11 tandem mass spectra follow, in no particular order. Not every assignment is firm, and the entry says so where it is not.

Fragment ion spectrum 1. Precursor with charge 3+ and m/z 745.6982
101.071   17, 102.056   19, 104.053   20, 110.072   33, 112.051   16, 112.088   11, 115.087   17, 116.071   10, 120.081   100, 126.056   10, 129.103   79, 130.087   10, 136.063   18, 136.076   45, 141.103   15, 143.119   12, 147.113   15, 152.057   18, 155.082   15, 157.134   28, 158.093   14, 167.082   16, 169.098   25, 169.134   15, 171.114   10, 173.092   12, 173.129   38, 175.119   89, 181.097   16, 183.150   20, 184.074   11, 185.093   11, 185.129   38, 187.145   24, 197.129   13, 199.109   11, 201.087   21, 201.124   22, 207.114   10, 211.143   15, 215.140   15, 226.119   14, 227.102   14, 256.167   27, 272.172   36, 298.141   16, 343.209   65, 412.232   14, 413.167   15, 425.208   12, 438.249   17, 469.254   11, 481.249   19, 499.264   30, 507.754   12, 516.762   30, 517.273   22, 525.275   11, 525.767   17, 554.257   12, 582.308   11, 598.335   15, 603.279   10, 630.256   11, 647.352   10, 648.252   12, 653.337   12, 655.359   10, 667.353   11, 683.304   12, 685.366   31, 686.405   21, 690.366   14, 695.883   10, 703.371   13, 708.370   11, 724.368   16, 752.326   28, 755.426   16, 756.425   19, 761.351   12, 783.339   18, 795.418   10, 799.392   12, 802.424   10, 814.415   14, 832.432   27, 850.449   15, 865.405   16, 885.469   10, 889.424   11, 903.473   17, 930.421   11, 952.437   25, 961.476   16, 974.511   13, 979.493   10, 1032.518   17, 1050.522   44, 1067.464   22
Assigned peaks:
- 175.119: y1
- 343.209: y3
- 783.339: y7
- 930.421: y8
- 865.405: y17++
- 215.140: b2
- 708.370: b7
- 979.493: b10
- 1050.522: b11
- 525.767: b11++
- 582.308: b12++
- 653.337: b14++
- 158.093: y1-NH3
- 412.232: y4-H3PO4
- 499.264: y5-H3PO4
- 598.335: y6-H3PO4
- 685.366: y7-H3PO4
- 832.432: y8-H3PO4
- 903.473: y9-H3PO4
- 974.511: y10-H3PO4
- 197.129: b2-H2O
- 690.366: b7-H2O
- 961.476: b10-H2O
- 481.249: b10-H2O++
- 1032.518: b11-H2O
- 516.762: b11-H2O++
- 187.145: a2
- 256.167: int ALA
- 110.072: imm. H
- 112.088: imm. R-NH3
- 120.081: imm. F
Interpretation: TLGPHTTPSSALAAFSVSS(ph)PAR
Est. probability: 0.95
Alternative assignments: none
Theoretical neutral mass: 2234.0733 Da; Protein match: HECT-type E3 ubiquitin transferase (NCU09866, V5IM79)

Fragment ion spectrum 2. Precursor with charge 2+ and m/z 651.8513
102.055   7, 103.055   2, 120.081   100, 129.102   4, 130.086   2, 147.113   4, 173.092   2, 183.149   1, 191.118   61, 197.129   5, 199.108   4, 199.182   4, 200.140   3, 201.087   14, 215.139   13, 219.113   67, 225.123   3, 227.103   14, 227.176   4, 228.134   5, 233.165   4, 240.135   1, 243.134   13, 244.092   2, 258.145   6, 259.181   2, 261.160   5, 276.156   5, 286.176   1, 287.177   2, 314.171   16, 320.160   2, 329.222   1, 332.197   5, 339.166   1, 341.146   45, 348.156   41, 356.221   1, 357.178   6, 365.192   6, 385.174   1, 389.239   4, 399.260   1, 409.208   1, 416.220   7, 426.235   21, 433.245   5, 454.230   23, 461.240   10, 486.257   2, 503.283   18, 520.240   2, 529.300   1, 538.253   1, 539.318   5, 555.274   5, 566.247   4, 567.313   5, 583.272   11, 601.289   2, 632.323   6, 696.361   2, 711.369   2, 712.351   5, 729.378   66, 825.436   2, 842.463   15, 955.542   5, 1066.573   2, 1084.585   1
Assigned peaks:
- 147.113: y1
- 276.156: y2
- 389.239: y3
- 503.283: y4
- 632.323: y5
- 729.378: y6
- 365.192: y6++
- 842.463: y7
- 955.542: y8
- 1084.585: y9
- 219.113: b2
- 348.156: b3
- 461.240: b4
- 129.102: y1-H2O
- 130.086: y1-NH3
- 258.145: y2-H2O
- 486.257: y4-NH3
- 711.369: y6-H2O
- 712.351: y6-NH3
- 825.436: y7-NH3
- 1066.573: y9-H2O
- 191.118: a2
- 320.160: a3
- 433.245: a4
- 173.092: int AE-CO
- 199.108: int PE-CO
- 199.182: int LL-CO
- 200.140: int NI-CO
- 201.087: int AE
- 215.139: int EL-CO
- 225.123: int EL-H2O
- 227.103: int PE
- 227.176: int LL
- 228.134: int NI
- 243.134: int EL
- 244.092: int EN
- 314.171: int AEL
- 339.166: int ENI-H2O
- 341.146: int PEN
- 356.221: int ELL
- 357.178: int ENI
- 454.230: int LPEN
- 583.272: int PENIE
- 102.055: imm. E
- 120.081: imm. F
Interpretation: FAELLPENIEK
Est. probability: 0.99
Alternative assignments: none
Theoretical neutral mass: 1301.6867 Da; Protein match: Citrate synthase, mitochondrial (cit-1, P34085)

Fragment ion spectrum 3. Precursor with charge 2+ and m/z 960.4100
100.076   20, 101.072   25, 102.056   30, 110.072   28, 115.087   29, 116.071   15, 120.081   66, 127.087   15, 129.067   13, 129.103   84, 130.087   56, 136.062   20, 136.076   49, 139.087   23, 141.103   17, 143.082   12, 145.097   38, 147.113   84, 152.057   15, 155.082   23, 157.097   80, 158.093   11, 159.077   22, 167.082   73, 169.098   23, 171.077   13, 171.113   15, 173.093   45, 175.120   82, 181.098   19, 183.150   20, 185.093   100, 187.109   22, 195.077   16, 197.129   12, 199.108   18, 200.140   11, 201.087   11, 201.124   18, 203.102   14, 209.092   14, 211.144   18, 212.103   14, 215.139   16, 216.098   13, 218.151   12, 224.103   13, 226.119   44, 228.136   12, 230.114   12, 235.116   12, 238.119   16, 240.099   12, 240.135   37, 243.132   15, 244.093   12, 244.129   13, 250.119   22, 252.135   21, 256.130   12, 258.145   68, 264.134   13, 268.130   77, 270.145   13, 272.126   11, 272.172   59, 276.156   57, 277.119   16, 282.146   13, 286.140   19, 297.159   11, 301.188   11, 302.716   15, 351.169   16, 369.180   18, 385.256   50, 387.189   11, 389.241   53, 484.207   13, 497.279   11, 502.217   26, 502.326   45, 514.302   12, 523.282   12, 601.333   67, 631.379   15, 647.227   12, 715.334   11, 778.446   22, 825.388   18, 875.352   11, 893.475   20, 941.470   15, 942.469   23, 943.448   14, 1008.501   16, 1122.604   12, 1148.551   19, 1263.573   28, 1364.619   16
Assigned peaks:
- 147.113: y1
- 276.156: y2
- 389.241: y3
- 502.326: y4
- 778.446: y6
- 893.475: y7
- 1008.501: y8
- 173.093: b2
- 270.145: b3
- 129.103: y1-H2O
- 130.087: y1-NH3
- 258.145: y2-H2O
- 1148.551: y10-H3PO4
- 1263.573: y11-H3PO4
- 1364.619: y12-H3PO4
- 825.388: y15-H3PO4++
- 155.082: b2-H2O
- 252.135: b3-H2O
- 145.097: a2
- 268.130: int TPS-H2O
- 286.140: int TPS
- 387.189: int TPST
- 502.217: int PSTTD
- 102.056: imm. E
- 120.081: imm. F
Interpretation: ATPSTTDS(ph)ADDFELLEK
Est. probability: 0.98
Alternative assignments: none
Theoretical neutral mass: 1918.8085 Da; Protein match: DnaJ domain-containing protein (NCU02490, Q7SG74)

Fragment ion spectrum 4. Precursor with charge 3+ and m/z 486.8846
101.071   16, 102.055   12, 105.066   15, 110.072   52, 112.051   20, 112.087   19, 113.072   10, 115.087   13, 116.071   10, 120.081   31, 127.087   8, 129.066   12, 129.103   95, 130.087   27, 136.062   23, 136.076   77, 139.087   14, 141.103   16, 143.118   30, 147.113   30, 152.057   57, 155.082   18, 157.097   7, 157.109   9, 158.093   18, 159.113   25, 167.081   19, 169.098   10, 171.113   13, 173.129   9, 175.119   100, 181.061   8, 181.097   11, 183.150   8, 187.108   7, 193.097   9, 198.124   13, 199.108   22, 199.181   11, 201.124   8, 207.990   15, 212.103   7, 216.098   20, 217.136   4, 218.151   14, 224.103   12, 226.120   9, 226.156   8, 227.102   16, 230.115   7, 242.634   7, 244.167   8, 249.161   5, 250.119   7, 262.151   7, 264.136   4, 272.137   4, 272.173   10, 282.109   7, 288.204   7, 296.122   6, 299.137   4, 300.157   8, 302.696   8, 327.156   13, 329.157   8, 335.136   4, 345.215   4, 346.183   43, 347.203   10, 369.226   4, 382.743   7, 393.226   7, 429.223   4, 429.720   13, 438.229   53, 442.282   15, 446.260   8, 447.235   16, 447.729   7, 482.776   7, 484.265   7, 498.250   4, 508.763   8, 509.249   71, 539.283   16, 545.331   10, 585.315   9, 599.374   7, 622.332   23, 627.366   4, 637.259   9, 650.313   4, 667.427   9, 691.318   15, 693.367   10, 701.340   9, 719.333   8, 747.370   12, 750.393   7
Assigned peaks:
- 175.119: y1
- 346.183: y3
- 509.249: y4
- 622.332: y5
- 693.367: y6
- 750.393: y7
- 216.098: b2
- 157.109: y1-H2O
- 158.093: y1-NH3
- 272.137: y2-NH3
- 329.157: y3-NH3
- 299.137: b3-H2O
- 226.120: int PGA
- 335.136: int YGN
- 101.071: imm. Q
- 112.087: imm. R-NH3
- 136.076: imm. Y
Interpretation: SQTQS(ph)PGALYGNR
Est. probability: 0.85
Alternative assignments: SQT(ph)QSPGALYGNR [0.10]
The fragments leave the site open.
Theoretical neutral mass: 1457.6300 Da; Protein match: COPII coat assembly protein sec16 (sec16, Q9HEC9)

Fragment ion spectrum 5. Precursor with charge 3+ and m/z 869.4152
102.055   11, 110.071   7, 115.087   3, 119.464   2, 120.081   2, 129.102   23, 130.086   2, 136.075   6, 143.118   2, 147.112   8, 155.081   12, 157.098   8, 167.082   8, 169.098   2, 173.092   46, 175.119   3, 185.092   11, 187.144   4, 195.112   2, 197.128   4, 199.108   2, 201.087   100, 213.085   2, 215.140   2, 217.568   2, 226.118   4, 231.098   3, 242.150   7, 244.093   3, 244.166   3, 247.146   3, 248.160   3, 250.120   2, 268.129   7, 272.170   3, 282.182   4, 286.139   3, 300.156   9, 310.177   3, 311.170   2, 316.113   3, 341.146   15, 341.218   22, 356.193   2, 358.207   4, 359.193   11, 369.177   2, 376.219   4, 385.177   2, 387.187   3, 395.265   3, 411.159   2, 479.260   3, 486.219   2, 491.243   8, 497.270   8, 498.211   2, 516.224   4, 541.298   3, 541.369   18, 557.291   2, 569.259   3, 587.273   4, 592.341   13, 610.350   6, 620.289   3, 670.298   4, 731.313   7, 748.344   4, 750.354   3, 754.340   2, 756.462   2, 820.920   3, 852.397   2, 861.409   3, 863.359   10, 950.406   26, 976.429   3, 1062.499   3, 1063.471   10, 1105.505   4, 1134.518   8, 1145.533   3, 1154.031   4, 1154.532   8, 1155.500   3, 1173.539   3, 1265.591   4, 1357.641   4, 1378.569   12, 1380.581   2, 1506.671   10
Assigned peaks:
- 147.112: y1
- 248.160: y2
- 376.219: y3
- 491.243: y4
- 620.289: y5
- 748.344: y6
- 863.359: y7
- 950.406: y8
- 1063.471: y9
- 1134.518: y10
- 1378.569: y12
- 1506.671: y13
- 1105.505: y20++
- 1154.031: y21++
- 201.087: b2
- 300.156: b3
- 129.102: y1-H2O
- 130.086: y1-NH3
- 358.207: y3-H2O
- 359.193: y3-NH3
- 731.313: y6-NH3
- 852.397: y15-NH3++
- 1145.533: y21-NH3++
- 173.092: a2
- 157.098: int PS-CO
- 167.082: int PS-H2O
- 185.092: int PS
- 187.144: int TL-CO
- 197.128: int VP
- 213.085: int TE-H2O
- 215.140: int TL
- 231.098: int TE
- 244.093: int DQ
- 268.129: int PST-H2O
- 286.139: int PST
- 316.113: int DEA
- 387.187: int PSTT
- 516.224: int PSTTE
- 102.055: imm. E
- 1154.532: y21++ iso1
Interpretation: AEVPSTTEATLKDEALSDQEDQTK
Est. probability: 0.99
Alternative assignments: none
Theoretical neutral mass: 2605.2243 Da; Protein match: AMP-activated protein kinase glycogen-binding domain-containing protein (NCU06247, Q7SBR0)

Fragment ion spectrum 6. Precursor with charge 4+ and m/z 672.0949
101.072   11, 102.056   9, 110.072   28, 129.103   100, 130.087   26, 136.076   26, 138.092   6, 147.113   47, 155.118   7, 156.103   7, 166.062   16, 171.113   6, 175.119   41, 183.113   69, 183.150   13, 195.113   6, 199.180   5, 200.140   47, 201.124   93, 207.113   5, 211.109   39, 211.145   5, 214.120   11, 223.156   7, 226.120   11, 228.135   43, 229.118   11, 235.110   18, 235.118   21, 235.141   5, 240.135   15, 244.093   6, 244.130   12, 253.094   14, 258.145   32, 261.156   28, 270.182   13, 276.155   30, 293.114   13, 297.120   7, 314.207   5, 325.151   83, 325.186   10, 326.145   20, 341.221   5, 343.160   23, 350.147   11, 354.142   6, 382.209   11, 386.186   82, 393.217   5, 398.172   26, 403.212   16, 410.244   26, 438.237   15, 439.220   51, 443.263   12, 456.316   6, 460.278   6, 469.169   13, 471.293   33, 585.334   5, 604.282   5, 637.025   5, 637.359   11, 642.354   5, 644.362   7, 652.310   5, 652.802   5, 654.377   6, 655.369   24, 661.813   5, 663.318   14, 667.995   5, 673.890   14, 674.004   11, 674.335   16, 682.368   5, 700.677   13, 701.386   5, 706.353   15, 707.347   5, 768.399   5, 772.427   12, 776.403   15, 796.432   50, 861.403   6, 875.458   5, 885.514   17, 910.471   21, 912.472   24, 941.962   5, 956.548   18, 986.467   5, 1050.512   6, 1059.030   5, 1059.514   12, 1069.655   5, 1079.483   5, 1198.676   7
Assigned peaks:
- 147.113: y1
- 261.156: y2
- 471.293: y4
- 585.334: y5
- 796.432: y7
- 910.471: y8
- 941.962: y16++
- 674.004: y17+++
- 1059.030: y18++
- 706.353: y18+++
- 229.118: b2
- 343.160: b3
- 129.103: y1-H2O
- 130.087: y1-NH3
- 244.130: y2-NH3
- 875.458: y15-H2O++
- 1050.512: y18-NH3++
- 211.109: b2-H2O
- 325.151: b3-H2O
- 438.237: b4-H2O
- 439.220: b4-NH3
- 393.217: b7-H2O++
- 102.056: a1
- 201.124: a2
- 325.186: int NPL
- 326.145: int NPN
- 341.221: int NIL
- 350.147: int PHD
- 354.142: int HDT
- 707.347: int PHDTQK
- 101.072: imm. Q
- 110.072: imm. H
- 674.335: y17+++ iso1
Interpretation: EVNILPHDTQKDEQKNPNNPLNK
Est. probability: 0.99
Alternative assignments: none
Theoretical neutral mass: 2684.3518 Da; Protein match: Conidiation-specific protein 6 (NCU07439, Q7SF14)

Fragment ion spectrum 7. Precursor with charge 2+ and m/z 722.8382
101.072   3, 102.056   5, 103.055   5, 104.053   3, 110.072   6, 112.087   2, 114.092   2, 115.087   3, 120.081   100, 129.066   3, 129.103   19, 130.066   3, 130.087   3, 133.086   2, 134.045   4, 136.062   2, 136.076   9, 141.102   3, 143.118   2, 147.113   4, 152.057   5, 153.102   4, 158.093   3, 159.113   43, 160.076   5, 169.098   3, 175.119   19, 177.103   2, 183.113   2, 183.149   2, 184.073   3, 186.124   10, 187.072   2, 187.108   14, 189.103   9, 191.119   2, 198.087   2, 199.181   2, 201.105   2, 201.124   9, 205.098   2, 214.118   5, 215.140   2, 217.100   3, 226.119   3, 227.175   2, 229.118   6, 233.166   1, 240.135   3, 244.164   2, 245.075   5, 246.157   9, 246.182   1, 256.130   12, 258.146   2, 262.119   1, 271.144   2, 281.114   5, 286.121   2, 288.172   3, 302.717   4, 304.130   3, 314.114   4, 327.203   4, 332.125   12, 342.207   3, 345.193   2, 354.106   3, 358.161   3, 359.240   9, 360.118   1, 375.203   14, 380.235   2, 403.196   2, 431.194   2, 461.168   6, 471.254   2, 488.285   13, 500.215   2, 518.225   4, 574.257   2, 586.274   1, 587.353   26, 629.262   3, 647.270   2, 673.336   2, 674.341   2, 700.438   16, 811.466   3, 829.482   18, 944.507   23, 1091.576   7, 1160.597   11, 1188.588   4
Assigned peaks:
- 175.119: y1
- 246.157: y2
- 359.240: y3
- 488.285: y4
- 587.353: y5
- 700.438: y6
- 829.482: y7
- 944.507: y8
- 1091.576: y9
- 187.108: b2
- 354.106: b3
- 158.093: y1-NH3
- 471.254: y4-NH3
- 811.466: y7-H2O
- 1160.597: y10-H3PO4
- 169.098: b2-H2O
- 256.130: b3-H3PO4
- 403.196: b4-H3PO4
- 518.225: b5-H3PO4
- 647.270: b6-H3PO4
- 159.113: a2
- 201.124: int VE-CO
- 229.118: int VE
- 245.075: int DE
- 358.161: int DEI
- 102.056: imm. E
- 112.087: imm. R-NH3
- 120.081: imm. F
Interpretation: SVS(ph)FDEIVEIAR
Est. probability: 0.98
Alternative assignments: none
Theoretical neutral mass: 1443.6647 Da; Protein match: Large ribosomal subunit protein uL11 (rpl-12, Q9C285)

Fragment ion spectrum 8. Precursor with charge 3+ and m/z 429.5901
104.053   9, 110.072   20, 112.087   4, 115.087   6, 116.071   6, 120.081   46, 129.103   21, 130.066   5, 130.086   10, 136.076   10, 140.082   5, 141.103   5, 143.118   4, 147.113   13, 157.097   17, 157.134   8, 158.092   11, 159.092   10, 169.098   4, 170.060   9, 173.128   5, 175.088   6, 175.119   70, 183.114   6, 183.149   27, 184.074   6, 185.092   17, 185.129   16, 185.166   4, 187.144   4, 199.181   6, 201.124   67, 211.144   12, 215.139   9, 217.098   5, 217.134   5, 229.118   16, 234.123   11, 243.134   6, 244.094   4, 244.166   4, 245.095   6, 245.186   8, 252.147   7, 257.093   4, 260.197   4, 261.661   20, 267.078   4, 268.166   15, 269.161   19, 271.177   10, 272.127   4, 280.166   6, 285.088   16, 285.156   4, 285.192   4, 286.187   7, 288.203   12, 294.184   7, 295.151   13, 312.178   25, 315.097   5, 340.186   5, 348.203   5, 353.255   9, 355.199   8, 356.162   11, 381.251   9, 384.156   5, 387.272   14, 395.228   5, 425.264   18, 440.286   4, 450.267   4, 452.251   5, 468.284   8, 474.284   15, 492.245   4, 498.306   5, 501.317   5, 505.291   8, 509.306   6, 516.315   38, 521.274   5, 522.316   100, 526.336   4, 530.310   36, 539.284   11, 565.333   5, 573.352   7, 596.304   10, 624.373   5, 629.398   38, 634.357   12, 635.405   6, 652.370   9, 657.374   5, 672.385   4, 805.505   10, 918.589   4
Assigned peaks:
- 175.119: y1
- 312.178: y2
- 425.264: y3
- 522.316: y4
- 261.661: y4++
- 635.405: y5
- 805.505: y7
- 918.589: y8
- 185.092: b2
- 272.127: b3
- 539.284: b6
- 652.370: b7
- 158.092: y1-NH3
- 295.151: y2-NH3
- 505.291: y4-NH3
- 521.274: b6-H2O
- 634.357: b7-H2O
- 157.097: a2
- 624.373: a7
- 268.166: int PLG
- 348.203: int PIH
- 355.199: int SPLG
- 381.251: int PLGL
- 395.228: int PSPL
- 452.251: int PSPLG
- 565.333: int PSPLGL
- 110.072: imm. H
- 112.087: imm. R-NH3
Interpretation: SPSPLGLIPIHR
Est. probability: 0.99
Alternative assignments: none
Theoretical neutral mass: 1285.7507 Da; Protein match: Phosphatidate cytidylyltransferase (NCU03381, F5HDG6)

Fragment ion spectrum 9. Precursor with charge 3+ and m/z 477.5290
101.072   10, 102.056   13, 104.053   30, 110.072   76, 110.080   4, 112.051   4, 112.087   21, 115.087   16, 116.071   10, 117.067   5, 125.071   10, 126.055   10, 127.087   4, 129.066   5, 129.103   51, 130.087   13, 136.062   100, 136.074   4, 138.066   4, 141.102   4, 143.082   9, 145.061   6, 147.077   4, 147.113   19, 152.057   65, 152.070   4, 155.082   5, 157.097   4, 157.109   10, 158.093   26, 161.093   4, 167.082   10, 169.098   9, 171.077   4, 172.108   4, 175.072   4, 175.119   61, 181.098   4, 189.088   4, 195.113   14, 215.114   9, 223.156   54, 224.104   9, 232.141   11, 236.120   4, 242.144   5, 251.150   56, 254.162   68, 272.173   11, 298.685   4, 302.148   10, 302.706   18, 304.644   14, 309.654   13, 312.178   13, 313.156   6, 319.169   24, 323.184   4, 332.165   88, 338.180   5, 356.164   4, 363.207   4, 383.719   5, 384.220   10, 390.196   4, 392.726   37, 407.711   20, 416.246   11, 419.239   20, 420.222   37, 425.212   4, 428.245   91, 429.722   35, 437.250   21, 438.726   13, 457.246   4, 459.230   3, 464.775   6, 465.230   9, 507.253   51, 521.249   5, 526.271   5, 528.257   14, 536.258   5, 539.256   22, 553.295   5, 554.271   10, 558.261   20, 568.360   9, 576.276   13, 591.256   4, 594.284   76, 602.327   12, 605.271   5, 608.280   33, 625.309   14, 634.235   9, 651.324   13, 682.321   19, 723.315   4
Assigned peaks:
- 175.119: y1
- 232.141: y2
- 319.169: y3
- 420.222: y4
- 507.253: y5
- 594.284: y6
- 251.150: b2
- 338.180: b3
- 425.212: b4
- 539.256: b5
- 157.109: y1-H2O
- 158.093: y1-NH3
- 215.114: y2-NH3
- 302.148: y3-NH3
- 576.276: y6-H2O
- 521.249: b5-H2O
- 608.280: b6-H3PO4
- 304.644: b6-H3PO4++
- 223.156: a2
- 104.053: imm. M
- 110.072: imm. H
- 112.087: imm. R-NH3
Interpretation: HISSNS(ph)MSSTSGR
Est. probability: 0.98
Alternative assignments: none
Theoretical neutral mass: 1429.5657 Da; Protein match: Spindle poison sensitivity protein Scp3 (NCU05007, Q7RWD0)

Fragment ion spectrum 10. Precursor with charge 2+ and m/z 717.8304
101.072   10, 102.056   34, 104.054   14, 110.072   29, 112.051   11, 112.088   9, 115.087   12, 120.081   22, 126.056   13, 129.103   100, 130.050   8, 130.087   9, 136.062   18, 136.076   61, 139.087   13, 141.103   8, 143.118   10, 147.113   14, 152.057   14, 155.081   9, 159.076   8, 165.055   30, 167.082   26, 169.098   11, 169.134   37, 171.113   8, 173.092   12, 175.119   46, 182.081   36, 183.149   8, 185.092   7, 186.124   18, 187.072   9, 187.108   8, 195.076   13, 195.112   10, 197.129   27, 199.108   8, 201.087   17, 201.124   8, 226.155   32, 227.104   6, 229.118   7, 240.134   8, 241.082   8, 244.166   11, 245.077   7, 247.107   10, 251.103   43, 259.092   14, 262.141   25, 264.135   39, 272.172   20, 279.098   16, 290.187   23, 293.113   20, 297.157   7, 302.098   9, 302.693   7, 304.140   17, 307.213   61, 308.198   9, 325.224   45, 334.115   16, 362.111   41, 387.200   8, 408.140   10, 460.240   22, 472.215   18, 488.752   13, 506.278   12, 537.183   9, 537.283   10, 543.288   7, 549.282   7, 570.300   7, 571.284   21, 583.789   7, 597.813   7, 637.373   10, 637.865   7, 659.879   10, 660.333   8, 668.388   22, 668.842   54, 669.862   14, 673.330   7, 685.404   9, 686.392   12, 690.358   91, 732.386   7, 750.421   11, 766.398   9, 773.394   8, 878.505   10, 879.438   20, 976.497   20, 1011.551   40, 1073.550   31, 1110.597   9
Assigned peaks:
- 175.119: y1
- 879.438: y7
- 976.497: y8
- 488.752: y8++
- 1073.550: y9
- 537.283: y9++
- 195.112: b2
- 362.111: b3
- 264.135: b3-H3PO4
- 334.115: a3
- 668.842: precursor-H3PO4++
- 102.056: imm. E
- 104.054: imm. M
- 112.088: imm. R-NH3
- 136.076: imm. Y
Interpretation: PPS(ph)PPPYMEAIR
Est. probability: 0.90
Alternative assignments: none
Theoretical neutral mass: 1433.6414 Da; Protein match: MFS monocarboxylate transporter (NCU05045, Q7RX43)

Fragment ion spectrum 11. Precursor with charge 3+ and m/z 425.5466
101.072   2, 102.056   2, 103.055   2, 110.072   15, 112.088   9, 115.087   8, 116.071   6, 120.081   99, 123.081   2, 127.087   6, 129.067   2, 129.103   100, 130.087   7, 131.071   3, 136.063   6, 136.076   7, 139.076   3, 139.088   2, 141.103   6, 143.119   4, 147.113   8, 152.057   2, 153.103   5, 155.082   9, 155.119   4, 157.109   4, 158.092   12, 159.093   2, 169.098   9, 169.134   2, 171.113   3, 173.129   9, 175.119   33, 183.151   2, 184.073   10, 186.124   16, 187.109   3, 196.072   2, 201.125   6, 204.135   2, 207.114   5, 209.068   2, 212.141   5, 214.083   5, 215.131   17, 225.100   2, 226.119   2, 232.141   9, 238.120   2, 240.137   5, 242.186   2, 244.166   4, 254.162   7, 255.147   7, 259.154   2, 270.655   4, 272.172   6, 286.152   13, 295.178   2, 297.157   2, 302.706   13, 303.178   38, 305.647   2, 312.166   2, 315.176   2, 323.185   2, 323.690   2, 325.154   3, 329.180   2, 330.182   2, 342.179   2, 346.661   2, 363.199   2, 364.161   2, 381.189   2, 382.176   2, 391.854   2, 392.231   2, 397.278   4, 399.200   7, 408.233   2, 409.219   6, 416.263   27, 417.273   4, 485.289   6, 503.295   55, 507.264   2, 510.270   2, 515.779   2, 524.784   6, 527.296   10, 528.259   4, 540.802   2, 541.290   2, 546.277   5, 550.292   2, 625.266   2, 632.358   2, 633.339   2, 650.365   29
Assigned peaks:
- 175.119: y1
- 232.141: y2
- 303.178: y3
- 416.263: y4
- 503.295: y5
- 650.365: y6
- 186.124: b2
- 625.266: b6
- 157.109: y1-H2O
- 158.092: y1-NH3
- 286.152: y3-NH3
- 485.289: y5-H2O
- 632.358: y6-H2O
- 633.339: y6-NH3
- 524.784: y11-H3PO4++
- 169.098: b2-NH3
- 255.147: b3-H3PO4
- 342.179: b4-H3PO4
- 399.200: b5-H3PO4
- 527.296: b6-H3PO4
- 101.072: int AG-CO
- 129.067: int AG
- 173.129: int SL-CO
- 201.125: int SL
- 329.180: int SLAG
- 112.088: imm. R-NH3
- 120.081: imm. F
Interpretation: KGS(ph)SGKFSLAGR
Est. probability: 0.70
Alternative assignments: KGSS(ph)GKFSLAGR [0.30]
The fragments leave the site open.
Protein match: Fibronectin type-III domain-containing protein (NCU03136, Q7SDV4)

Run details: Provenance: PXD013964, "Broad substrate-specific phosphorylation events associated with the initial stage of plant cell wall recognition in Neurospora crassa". The sample was obtained from Neurospora crassa. The protease used was trypsin. Mass spectrometer: Q Exactive.